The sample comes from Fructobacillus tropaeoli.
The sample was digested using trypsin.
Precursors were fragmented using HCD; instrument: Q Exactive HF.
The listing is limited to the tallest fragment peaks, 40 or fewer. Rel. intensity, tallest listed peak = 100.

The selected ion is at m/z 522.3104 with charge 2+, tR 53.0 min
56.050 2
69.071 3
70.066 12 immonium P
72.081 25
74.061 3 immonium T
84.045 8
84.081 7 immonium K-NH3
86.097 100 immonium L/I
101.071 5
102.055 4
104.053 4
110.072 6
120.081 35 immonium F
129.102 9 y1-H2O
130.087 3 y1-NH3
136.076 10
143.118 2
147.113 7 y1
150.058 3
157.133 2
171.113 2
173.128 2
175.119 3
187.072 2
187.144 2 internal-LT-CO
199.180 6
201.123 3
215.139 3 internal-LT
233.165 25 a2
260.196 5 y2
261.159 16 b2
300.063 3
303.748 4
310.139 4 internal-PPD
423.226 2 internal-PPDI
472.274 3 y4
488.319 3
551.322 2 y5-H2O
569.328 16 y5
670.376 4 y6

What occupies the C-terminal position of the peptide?
K (lysine).

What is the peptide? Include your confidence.
IFLTPPDIK - confident

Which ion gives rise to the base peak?
Identity of m/z 86.097: immonium L/I - the immonium ion of leucine or isoleucine.

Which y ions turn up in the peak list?
y1, y2, y4, y5 and y6.

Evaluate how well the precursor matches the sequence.
The m/z should be 522.3104 in theory, so the error is 0.0 ppm.

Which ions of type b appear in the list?
b2.